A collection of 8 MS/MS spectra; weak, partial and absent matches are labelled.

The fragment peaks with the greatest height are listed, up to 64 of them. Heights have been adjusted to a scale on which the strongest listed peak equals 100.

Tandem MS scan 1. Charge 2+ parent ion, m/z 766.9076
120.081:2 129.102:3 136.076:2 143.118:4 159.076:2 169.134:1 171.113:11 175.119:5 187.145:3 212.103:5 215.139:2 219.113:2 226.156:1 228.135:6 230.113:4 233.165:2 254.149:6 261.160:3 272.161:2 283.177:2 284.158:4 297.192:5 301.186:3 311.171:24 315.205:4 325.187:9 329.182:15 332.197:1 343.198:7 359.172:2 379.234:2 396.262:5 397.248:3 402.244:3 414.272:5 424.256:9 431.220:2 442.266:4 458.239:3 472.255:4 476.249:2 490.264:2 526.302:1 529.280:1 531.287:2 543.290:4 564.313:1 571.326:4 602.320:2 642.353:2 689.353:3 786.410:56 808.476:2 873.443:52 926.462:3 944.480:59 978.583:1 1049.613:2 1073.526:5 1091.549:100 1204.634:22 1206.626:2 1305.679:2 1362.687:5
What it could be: {"VAGTIFASPSAEQVR": "99%"}
Chemical formula: C67H109N19O22
Mass error: +0.8 ppm
Share of listed intensity explained: 84%
Matched peaks:
120.081 2 immonium F
129.102 3 ?
136.076 2 ?
143.118 4 a2
159.076 2 int GT
169.134 1 ?
171.113 11 b2
175.119 5 y1
187.145 3 int TI-CO
212.103 5 int AGT-H2O
215.139 2 int TI
219.113 2 int FA
226.156 1 ?
228.135 6 b3
230.113 4 int AGT
233.165 2 int IF-CO
254.149 6 int GTI-H2O
261.160 3 int IF
272.161 2 int GTI
283.177 2 ?
284.158 4 ?
297.192 5 ?
301.186 3 a4
311.171 24 b4-H2O
315.205 4 ?
325.187 9 ?
329.182 15 b4
332.197 1 int IFA
343.198 7 int AGTI
359.172 2 ?
379.234 2 ?
396.262 5 ?
397.248 3 ?
402.244 3 y3
414.272 5 a5
424.256 9 b5-H2O
431.220 2 ?
442.266 4 b5
458.239 3 ?
472.255 4 ?
476.249 2 ?
490.264 2 ?
526.302 1 ?
529.280 1 ?
531.287 2 y4
543.290 4 ?
564.313 1 ?
571.326 4 b6-H2O
602.320 2 y5
642.353 2 ?
689.353 3 y6
786.410 56 y7
808.476 2 ?
873.443 52 y8
926.462 3 y9-H2O
944.480 59 y9
978.583 1 ?
1049.613 2 ?
1073.526 5 ?
1091.549 100 y10
1204.634 22 y11
1206.626 2 ?
1305.679 2 y12
1362.687 5 ?

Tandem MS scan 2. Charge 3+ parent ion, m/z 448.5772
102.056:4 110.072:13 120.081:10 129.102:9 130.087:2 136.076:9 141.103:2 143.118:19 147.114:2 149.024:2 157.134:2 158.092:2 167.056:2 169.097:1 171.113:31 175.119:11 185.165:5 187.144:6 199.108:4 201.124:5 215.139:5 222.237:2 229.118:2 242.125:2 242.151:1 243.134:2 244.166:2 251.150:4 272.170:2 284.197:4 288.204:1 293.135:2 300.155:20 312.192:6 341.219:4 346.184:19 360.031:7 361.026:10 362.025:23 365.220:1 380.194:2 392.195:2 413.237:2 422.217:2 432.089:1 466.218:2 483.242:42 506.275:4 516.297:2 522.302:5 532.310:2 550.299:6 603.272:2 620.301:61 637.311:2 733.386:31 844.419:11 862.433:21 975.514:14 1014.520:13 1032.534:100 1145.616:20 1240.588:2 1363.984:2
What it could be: {"(fo)-GIIGLEIHHGNR": "85%"}
Chemical formula: C58H94N20O17
Mass error: -0.6 ppm
Share of listed intensity explained: 73%
Matched peaks:
102.056 4 immonium E
110.072 13 immonium H
120.081 10 ?
129.102 9 ?
130.087 2 ?
136.076 9 ?
141.103 2 ?
143.118 19 ?
147.114 2 ?
149.024 2 ?
157.134 2 ?
158.092 2 y1-NH3
167.056 2 ?
169.097 1 ?
171.113 31 a2
175.119 11 y1
185.165 5 ?
187.144 6 ?
199.108 4 b2
201.124 5 ?
215.139 5 int LE-CO
222.237 2 ?
229.118 2 ?
242.125 2 y4^2+
242.151 1 ?
243.134 2 int LE
244.166 2 ?
251.150 4 int IH
272.170 2 ?
284.197 4 a3
288.204 1 ?
293.135 2 ?
300.155 20 int GLE
312.192 6 b3
341.219 4 ?
346.184 19 y3
360.031 7 ?
361.026 10 ?
362.025 23 ?
365.220 1 ?
380.194 2 int EIH
392.195 2 ?
413.237 2 int IGLE
422.217 2 ?
432.089 1 ?
466.218 2 y4-NH3
483.242 42 y4
506.275 4 ?
516.297 2 ?
522.302 5 ?
532.310 2 ?
550.299 6 ?
603.272 2 y5-NH3
620.301 61 y5
637.311 2 ?
733.386 31 y6
844.419 11 y7-H2O
862.433 21 y7
975.514 14 y8
1014.520 13 y9-H2O
1032.534 100 y9
1145.616 20 y10
1240.588 2 ?
1363.984 2 ?

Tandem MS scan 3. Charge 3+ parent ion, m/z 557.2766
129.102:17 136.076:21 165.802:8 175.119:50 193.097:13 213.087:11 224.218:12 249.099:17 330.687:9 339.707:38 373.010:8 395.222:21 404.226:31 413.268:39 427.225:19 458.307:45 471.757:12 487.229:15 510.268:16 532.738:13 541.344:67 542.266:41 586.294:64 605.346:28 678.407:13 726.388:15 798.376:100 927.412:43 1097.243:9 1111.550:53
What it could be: {"NRDTVPDEHM(ox)AVLR via the M+1 peak": "99%"}
Chemical formula: C68H113N23O24S
Share of listed intensity explained: 62%
Matched peaks:
129.102 17 ?
136.076 21 ?
165.802 8 ?
175.119 50 y1
193.097 13 ?
213.087 11 int PD
224.218 12 ?
249.099 17 ?
330.687 9 ?
339.707 38 ?
373.010 8 ?
395.222 21 ?
404.226 31 ?
413.268 39 ?
427.225 19 y7-H2O^2+
458.307 45 y4
471.757 12 ?
487.229 15 b4
510.268 16 y9-CH4SO^2+
532.738 13 b9^2+
541.344 67 y5-CH4SO
542.266 41 y9^2+
586.294 64 b5
605.346 28 y5
678.407 13 y6-CH4SO
726.388 15 ?
798.376 100 b7
927.412 43 b8
1097.243 9 ?
1111.550 53 ?

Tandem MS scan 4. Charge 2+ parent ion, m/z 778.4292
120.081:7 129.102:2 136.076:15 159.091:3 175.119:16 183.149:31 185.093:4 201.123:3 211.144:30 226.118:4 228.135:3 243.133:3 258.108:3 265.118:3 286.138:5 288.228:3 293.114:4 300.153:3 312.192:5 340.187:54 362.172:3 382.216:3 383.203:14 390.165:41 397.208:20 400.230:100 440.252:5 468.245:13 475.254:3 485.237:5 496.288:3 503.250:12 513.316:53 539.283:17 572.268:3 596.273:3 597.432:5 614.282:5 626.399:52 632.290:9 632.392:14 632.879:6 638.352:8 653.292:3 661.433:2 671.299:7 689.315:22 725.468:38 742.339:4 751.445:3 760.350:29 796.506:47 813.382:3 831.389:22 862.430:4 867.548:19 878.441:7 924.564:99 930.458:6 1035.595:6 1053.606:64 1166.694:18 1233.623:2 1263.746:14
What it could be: {"(fo)-TYPLEGAAVLLPQR": "85%"}
Chemical formula: C71H114N18O21
Mass error: +2.1 ppm
Share of listed intensity explained: 90%
Matched peaks:
120.081 7 ?
129.102 2 ?
136.076 15 immonium Y
159.091 3 ?
175.119 16 y1
183.149 31 int PL-CO
185.093 4 ?
201.123 3 ?
211.144 30 int PL
226.118 4 int PQ
228.135 3 ?
243.133 3 int LE
258.108 3 int EGA
265.118 3 a2
286.138 5 ?
288.228 3 ?
293.114 4 b2
300.153 3 int LEG
312.192 5 ?
340.187 54 int PLE
362.172 3 a3
382.216 3 ?
383.203 14 y3-NH3
390.165 41 b3
397.208 20 int PLEG
400.230 100 y3
440.252 5 ?
468.245 13 int PLEGA
475.254 3 a4
485.237 5 b4-H2O
496.288 3 y4-NH3
503.250 12 b4
513.316 53 y4
539.283 17 int PLEGAA
572.268 3 ?
596.273 3 ?
597.432 5 ?
614.282 5 b5-H2O
626.399 52 y5
632.290 9 b5
632.392 14 ?
632.879 6 ?
638.352 8 ?
653.292 3 ?
661.433 2 ?
671.299 7 b6-H2O
689.315 22 b6
725.468 38 y6
742.339 4 b7-H2O
751.445 3 ?
760.350 29 b7
796.506 47 y7
813.382 3 b8-H2O
831.389 22 b8
862.430 4 ?
867.548 19 y8
878.441 7 ?
924.564 99 y9
930.458 6 b9
1035.595 6 y10-H2O
1053.606 64 y10
1166.694 18 y11
1233.623 2 ?
1263.746 14 y12

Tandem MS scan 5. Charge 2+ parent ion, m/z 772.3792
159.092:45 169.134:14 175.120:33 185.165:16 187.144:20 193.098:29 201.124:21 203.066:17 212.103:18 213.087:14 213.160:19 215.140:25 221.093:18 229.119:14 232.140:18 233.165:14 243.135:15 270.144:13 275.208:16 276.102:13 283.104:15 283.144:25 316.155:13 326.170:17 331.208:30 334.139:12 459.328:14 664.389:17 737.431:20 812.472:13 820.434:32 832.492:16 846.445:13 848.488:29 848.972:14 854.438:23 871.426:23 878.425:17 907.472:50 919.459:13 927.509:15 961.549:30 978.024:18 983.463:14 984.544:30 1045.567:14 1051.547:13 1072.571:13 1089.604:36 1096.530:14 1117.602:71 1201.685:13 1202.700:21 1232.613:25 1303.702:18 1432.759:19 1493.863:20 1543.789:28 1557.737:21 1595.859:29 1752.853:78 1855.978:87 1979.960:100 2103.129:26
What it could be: {"FYDPLSGGIFVDGR via the M+1 peak": "80%"}
Matched peaks:
159.092 45 ?
169.134 14 ?
175.120 33 y1
185.165 16 ?
187.144 20 ?
193.098 29 ?
201.124 21 ?
203.066 17 ?
212.103 18 ?
213.087 14 ?
213.160 19 ?
215.140 25 ?
221.093 18 ?
229.119 14 ?
232.140 18 y2
233.165 14 ?
243.135 15 ?
270.144 13 ?
275.208 16 ?
276.102 13 ?
283.104 15 ?
283.144 25 a2
316.155 13 ?
326.170 17 ?
331.208 30 ?
334.139 12 ?
459.328 14 ?
664.389 17 ?
737.431 20 ?
812.472 13 ?
820.434 32 y8
832.492 16 ?
846.445 13 ?
848.488 29 ?
848.972 14 ?
854.438 23 ?
871.426 23 ?
878.425 17 ?
907.472 50 y9
919.459 13 ?
927.509 15 ?
961.549 30 ?
978.024 18 ?
983.463 14 ?
984.544 30 ?
1045.567 14 ?
1051.547 13 ?
1072.571 13 ?
1089.604 36 ?
1096.530 14 ?
1117.602 71 y11
1201.685 13 ?
1202.700 21 ?
1232.613 25 y12
1303.702 18 ?
1432.759 19 ?
1493.863 20 ?
1543.789 28 ?
1557.737 21 ?
1595.859 29 ?
1752.853 78 ?
1855.978 87 ?
1979.960 100 ?
2103.129 26 ?

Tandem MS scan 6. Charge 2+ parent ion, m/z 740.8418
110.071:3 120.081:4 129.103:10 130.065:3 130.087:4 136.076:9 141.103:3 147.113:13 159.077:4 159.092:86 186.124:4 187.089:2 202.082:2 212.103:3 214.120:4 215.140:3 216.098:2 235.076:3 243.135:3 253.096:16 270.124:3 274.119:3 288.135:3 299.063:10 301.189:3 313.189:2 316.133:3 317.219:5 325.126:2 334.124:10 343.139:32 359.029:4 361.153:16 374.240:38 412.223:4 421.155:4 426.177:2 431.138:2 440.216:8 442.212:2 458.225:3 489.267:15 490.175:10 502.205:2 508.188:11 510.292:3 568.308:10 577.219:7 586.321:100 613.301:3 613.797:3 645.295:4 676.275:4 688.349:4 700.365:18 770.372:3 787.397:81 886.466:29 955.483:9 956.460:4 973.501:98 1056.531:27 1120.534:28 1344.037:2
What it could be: {"SSWM(ox)SVSNPN(deam)GGIK": "99%"}
Chemical formula: C62H97N17O23S
Mass error: +1.8 ppm
Share of listed intensity explained: 82%
Matched peaks:
110.071 3 ?
120.081 4 ?
129.103 10 y1-H2O
130.065 3 ?
130.087 4 y1-NH3
136.076 9 ?
141.103 3 ?
147.113 13 y1
159.077 4 ?
159.092 86 immonium W
186.124 4 ?
187.089 2 ?
202.082 2 int SN
212.103 3 int NP
214.120 4 ?
215.140 3 ?
216.098 2 ?
235.076 3 int M(ox)S
243.135 3 ?
253.096 16 ?
270.124 3 ?
274.119 3 int SW
288.135 3 ?
299.063 10 ?
301.189 3 ?
313.189 2 ?
316.133 3 ?
317.219 5 y3
325.126 2 ?
334.124 10 int WM(ox)
343.139 32 b3-H2O
359.029 4 ?
361.153 16 b3
374.240 38 y4
412.223 4 ?
421.155 4 int SWM(ox)
426.177 2 ?
431.138 2 ?
440.216 8 int PN(deam)GGI
442.212 2 ?
458.225 3 ?
489.267 15 y5
490.175 10 b4-H2O
502.205 2 ?
508.188 11 b4
510.292 3 ?
568.308 10 ?
577.219 7 ?
586.321 100 y6
613.301 3 ?
613.797 3 ?
645.295 4 y12-NH3^2+
676.275 4 b6-H2O
688.349 4 ?
700.365 18 y7
770.372 3 y8-NH3
787.397 81 y8
886.466 29 y9
955.483 9 y10-H2O
956.460 4 ?
973.501 98 y10
1056.531 27 y11-CH4SO
1120.534 28 y11
1344.037 2 ?

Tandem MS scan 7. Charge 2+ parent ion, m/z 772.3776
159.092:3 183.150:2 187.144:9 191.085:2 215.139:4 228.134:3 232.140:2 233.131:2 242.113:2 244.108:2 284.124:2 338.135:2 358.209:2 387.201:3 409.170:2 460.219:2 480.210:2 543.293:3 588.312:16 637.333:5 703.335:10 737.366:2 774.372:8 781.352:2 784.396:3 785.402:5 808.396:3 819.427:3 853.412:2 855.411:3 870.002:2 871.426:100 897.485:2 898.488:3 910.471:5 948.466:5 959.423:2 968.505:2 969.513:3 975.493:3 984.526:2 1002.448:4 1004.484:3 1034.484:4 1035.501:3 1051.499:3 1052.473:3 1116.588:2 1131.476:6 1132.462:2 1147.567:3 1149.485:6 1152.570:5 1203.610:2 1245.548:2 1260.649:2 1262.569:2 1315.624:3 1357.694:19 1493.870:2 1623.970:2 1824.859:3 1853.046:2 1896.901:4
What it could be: {"LNYGFEYLGVPDR via the M+1 peak": "50%", "LN(deam)YGFEYLGVPDR": "15%"}
A deamidated peptide is hard to tell from a heavier isotope of the unmodified one.
Matched peaks, taking the likeliest candidate:
159.092 3 ?
183.150 2 ?
187.144 9 ?
191.085 2 ?
215.139 4 ?
228.134 3 b2
232.140 2 ?
233.131 2 ?
242.113 2 ?
244.108 2 ?
284.124 2 ?
338.135 2 ?
358.209 2 ?
387.201 3 y3
409.170 2 ?
460.219 2 ?
480.210 2 ?
543.293 3 y5
588.312 16 ?
637.333 5 ?
703.335 10 ?
737.366 2 ?
774.372 8 ?
781.352 2 ?
784.396 3 ?
785.402 5 ?
808.396 3 ?
819.427 3 y7
853.412 2 ?
855.411 3 ?
870.002 2 ?
871.426 100 ?
897.485 2 ?
898.488 3 ?
910.471 5 ?
948.466 5 y8
959.423 2 ?
968.505 2 ?
969.513 3 ?
975.493 3 ?
984.526 2 ?
1002.448 4 ?
1004.484 3 ?
1034.484 4 ?
1035.501 3 ?
1051.499 3 ?
1052.473 3 ?
1116.588 2 ?
1131.476 6 ?
1132.462 2 ?
1147.567 3 ?
1149.485 6 ?
1152.570 5 y10
1203.610 2 ?
1245.548 2 ?
1260.649 2 ?
1262.569 2 ?
1315.624 3 y11
1357.694 19 ?
1493.870 2 ?
1623.970 2 ?
1824.859 3 ?
1853.046 2 ?
1896.901 4 ?

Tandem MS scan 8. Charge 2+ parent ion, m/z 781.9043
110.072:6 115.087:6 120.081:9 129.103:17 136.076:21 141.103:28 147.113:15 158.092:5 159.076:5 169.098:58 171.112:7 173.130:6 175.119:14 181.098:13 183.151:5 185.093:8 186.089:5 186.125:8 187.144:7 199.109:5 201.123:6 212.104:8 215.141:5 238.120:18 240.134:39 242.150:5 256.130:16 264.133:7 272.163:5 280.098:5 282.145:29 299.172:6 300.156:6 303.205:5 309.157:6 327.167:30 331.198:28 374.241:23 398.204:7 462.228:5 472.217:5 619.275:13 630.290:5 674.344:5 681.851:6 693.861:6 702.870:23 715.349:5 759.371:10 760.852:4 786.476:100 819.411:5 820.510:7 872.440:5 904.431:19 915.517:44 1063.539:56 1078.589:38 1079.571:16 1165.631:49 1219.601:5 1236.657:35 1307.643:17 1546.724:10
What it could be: {"ASPAASYEPTTIAGVK": "99%"}
Chemical formula: C69H111N17O24
Mass error: -3.0 ppm
Share of listed intensity explained: 70%
Matched peaks:
110.072 6 ?
115.087 6 ?
120.081 9 ?
129.103 17 y1-H2O
136.076 21 immonium Y
141.103 28 int PA-CO
147.113 15 y1
158.092 5 ?
159.076 5 b2
169.098 58 int PA
171.112 7 int PT-CO
173.130 6 ?
175.119 14 ?
181.098 13 int PT-H2O
183.151 5 ?
185.093 8 int SP
186.089 5 ?
186.125 8 ?
187.144 7 int TI-CO
199.109 5 int PT
201.123 6 ?
212.104 8 ?
215.141 5 int TI
238.120 18 b3-H2O
240.134 39 int PAA
242.150 5 int IAG
256.130 16 b3
264.133 7 ?
272.163 5 ?
280.098 5 ?
282.145 29 int PTT-H2O
299.172 6 a4
300.156 6 int PTT
303.205 5 y3
309.157 6 b4-H2O
327.167 30 b4
331.198 28 ?
374.241 23 y4
398.204 7 b5
462.228 5 ?
472.217 5 ?
619.275 13 int PAASYE
630.290 5 b7-H2O
674.344 5 ?
681.851 6 ?
693.861 6 y14-H2O^2+
702.870 23 y14^2+
715.349 5 ?
759.371 10 ?
760.852 4 ?
786.476 100 y8
819.411 5 ?
820.510 7 ?
872.440 5 ?
904.431 19 ?
915.517 44 y9
1063.539 56 ?
1078.589 38 y10
1079.571 16 ?
1165.631 49 y11
1219.601 5 ?
1236.657 35 y12
1307.643 17 ?
1546.724 10 ?

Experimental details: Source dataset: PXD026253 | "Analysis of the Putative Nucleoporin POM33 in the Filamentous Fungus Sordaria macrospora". The sample was sourced from Sordaria macrospora. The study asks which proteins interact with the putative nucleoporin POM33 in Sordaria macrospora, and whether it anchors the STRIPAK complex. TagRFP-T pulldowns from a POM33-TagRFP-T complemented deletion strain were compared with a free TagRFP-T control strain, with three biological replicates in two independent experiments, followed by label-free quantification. The proteins had been digested by trypsin. The mass spectrometer used for acquisition was Q Exactive HF. Charge deconvolution was applied to those fragments whose charge was readable.